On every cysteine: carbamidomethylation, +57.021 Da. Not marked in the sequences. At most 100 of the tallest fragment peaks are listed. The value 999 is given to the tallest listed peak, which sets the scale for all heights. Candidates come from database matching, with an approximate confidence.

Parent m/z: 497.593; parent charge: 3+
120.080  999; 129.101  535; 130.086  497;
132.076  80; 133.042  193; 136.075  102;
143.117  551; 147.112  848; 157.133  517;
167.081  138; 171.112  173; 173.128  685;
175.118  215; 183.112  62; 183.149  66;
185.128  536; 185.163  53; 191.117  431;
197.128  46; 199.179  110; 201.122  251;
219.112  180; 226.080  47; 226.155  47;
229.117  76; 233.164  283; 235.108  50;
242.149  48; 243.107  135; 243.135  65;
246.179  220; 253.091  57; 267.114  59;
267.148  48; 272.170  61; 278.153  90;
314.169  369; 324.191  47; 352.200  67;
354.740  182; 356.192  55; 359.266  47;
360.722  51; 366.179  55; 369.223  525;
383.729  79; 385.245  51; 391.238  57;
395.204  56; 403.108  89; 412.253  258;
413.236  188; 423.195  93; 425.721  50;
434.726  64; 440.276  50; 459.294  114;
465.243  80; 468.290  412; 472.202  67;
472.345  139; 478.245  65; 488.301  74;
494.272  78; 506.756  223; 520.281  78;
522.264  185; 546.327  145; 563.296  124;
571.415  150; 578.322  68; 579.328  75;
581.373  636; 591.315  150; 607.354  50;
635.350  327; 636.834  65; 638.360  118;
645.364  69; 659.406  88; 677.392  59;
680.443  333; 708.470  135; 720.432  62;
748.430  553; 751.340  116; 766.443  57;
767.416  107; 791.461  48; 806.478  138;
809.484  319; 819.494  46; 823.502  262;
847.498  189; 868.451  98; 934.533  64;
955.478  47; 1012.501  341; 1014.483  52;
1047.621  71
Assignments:
y(1) +R	175.118
y(5)	638.360
y(7) +TE	868.451
y(7)^2	434.726
y(8) +S	955.478
y(8)^2	478.245
y(9) +G	1012.501
y(9)^2	506.756
y(10)^2 +I	563.296
y(11)^2 +F	636.834
b(2) +AF	219.112
b(3) +F	366.179
y(4)-NH3	520.281
y(7)-H2O^2	425.721
a(2)	191.117
Imm-F	120.080
Match: AFFIGSTETSFKR
Match confidence: 99%
Monoisotopic mass: 1489.7565 Da | Share of listed intensity explained: 18% | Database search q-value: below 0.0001 | Organism: Caenorhabditis elegans | Measured neutral mass: 1489.757 Da | Residues whose order the peaks leave open: A1-F2, T7-E8, T9-K12

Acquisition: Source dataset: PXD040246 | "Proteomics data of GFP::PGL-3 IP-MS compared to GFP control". Material from Caenorhabditis elegans was analysed. Proteins were digested with trypsin. Fragmentation: HCD; instrument: Orbitrap Exploris 480.